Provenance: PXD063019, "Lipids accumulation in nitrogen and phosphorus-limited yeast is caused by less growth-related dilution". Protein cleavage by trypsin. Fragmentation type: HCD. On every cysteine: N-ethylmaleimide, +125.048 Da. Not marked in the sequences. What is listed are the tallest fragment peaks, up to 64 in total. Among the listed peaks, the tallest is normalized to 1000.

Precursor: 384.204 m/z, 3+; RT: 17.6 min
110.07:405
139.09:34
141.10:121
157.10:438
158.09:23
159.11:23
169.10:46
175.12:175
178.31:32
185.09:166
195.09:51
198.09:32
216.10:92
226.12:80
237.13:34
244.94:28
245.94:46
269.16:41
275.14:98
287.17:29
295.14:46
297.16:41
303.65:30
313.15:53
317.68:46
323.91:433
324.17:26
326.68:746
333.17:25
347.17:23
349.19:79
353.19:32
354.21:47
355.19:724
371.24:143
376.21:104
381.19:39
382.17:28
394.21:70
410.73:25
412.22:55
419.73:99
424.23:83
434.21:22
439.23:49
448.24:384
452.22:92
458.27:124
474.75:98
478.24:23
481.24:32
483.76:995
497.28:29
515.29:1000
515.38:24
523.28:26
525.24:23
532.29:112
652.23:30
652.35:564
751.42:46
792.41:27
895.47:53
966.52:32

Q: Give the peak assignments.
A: 110.07 immonium H | 141.10 PA-CO internal | 157.10 a2 | 158.09 y1-NH3 | 169.10 PA internal | 175.12 y1 | 185.09 b2 | 195.09 HG internal | 198.09 AGS-H2O internal | 216.10 AGS internal | 226.12 PAG internal | 237.13 VH internal | 295.14 b4-H2O | 313.15 b4 | 317.68 y6-H2O++ | 324.17 SVH internal | 326.68 y6++ | 347.17 b8++ | 354.21 y3-NH3 | 355.19 y11+++ | 371.24 y3 | 376.21 y7++ | 381.19 GSVH internal | 382.17 b5-H2O | 410.73 y8-H2O++ | 412.22 PAGSV internal | 419.73 y8++ | 439.23 y9-H2O++ | 448.24 y9++ | 458.27 y4 | 474.75 y10-H2O++ | 481.24 b6-H2O | 483.76 y10++ | 497.28 y5-H2O | 515.29 y5 | 523.28 y11-H2O++ | 532.29 y11++ | 652.35 y6 | 751.42 y7 | 895.47 y9 | 966.52 y10

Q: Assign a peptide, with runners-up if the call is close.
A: SPAGSVHGSPVR - confident